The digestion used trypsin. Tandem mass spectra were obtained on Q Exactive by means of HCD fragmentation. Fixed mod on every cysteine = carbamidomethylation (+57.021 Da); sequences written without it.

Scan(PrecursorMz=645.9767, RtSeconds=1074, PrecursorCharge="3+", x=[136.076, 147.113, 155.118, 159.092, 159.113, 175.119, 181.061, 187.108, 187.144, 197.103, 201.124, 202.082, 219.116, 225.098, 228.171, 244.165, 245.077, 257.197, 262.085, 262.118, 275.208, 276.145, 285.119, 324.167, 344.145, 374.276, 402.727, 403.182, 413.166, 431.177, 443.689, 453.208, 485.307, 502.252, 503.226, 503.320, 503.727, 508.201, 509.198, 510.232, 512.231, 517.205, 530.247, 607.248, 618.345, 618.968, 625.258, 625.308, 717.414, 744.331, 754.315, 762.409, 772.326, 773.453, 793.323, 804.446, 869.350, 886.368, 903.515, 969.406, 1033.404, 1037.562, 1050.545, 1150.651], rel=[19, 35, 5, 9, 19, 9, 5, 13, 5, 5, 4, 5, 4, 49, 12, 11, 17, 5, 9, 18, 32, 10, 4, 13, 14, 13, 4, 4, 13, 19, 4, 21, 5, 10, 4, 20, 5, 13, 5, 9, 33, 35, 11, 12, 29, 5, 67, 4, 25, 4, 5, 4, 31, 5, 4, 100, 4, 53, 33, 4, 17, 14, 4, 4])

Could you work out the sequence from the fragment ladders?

A precursor at m/z 645.9767 with charge 3+ means a neutral mass of 1934.908 Da.

The y ladder begins at 19.018 (water plus a proton) and is read from the C-terminus:
y1 147.113: +128.095 = K
y2 275.208: +128.095 = K
y3 374.276: +99.068 = V
y4 503.320: +129.044 = E
y5 618.345: +115.025 = D
y6 717.414: +99.069 = V
y7 804.446: +87.032 = S
y8 903.515: +99.069 = V
y9 1050.545: +147.030 = M(+15.99)
Mass difference, last y ion to MH+: 885.37 = a gap of unknown composition

The b ladder begins at 1.007 (a proton) and is read from the N-terminus:
b2 225.098: +224.091 = a gap consistent with H + S
b3 324.167: +99.069 = V
b4 453.208: +129.041 = E
b5 510.232: +57.024 = G
b6 625.258: +115.026 = D
b7 772.326: +147.068 = F
b8 886.368: +114.042 = N
b9 1033.404: +147.036 = M(+15.99)

Result: [224.091 Da]VEGDFNM[Oxidation]VSVDEVKK, incomplete where a mass is shown.

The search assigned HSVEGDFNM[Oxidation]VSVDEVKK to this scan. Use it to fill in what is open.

HS accounts for the 224.091 gap (calc. 224.091).
Its calculated mass is 1934.904 Da, and the precursor gives 1934.908.

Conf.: very strong
Interpreted peaks: y_7 at 804.446, b_6 at 625.258, b_8 at 886.368, b_2 at 225.098, b_9²⁺ at 517.205, y_1 at 147.113, y_8 at 903.515, y_2 at 275.208, b_7 at 772.326, y_5 at 618.345, y_6 at 717.414, b_4 at 453.208, y_4 at 503.320, internal SVDE at 431.177, internal SV-CO at 159.113, internal FN at 262.118, internal DE at 245.077, b_9 at 1033.404, internal VDE at 344.145, b_9-H2O²⁺ at 508.201, internal SV at 187.108, b_3 at 324.167, y_3 at 374.276, internal VK at 228.171, b_6-H2O at 607.248, internal NM[Oxidation] at 262.085, b_5 at 510.232, y_2-H2O at 257.197, y_4-H2O at 485.307, b_7-H2O at 754.315, a_2 at 197.103, a_7 at 744.331, b_8²⁺ at 443.689, b_9-CH4SO at 969.406, b_8-NH3 at 869.350, y_9 at 1050.545, y_7²⁺ at 402.727